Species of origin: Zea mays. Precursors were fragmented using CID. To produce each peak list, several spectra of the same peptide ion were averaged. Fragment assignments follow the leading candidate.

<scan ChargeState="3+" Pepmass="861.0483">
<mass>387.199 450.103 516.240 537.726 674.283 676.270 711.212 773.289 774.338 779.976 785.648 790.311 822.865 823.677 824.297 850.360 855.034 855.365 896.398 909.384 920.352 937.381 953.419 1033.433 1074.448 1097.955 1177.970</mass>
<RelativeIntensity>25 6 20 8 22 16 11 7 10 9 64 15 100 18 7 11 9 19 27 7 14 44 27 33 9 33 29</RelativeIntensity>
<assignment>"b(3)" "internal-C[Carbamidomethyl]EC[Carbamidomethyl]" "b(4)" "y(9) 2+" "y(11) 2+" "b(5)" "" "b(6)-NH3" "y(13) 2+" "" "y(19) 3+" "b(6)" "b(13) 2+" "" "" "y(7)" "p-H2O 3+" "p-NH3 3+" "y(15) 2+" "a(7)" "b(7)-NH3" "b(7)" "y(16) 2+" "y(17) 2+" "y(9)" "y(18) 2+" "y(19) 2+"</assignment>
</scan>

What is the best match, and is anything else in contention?
LLC[Carbamidomethyl]EC[Carbamidomethyl]NFPSIC[Carbamidomethyl]IHSGMTQEER
ID confidence: confident, 99%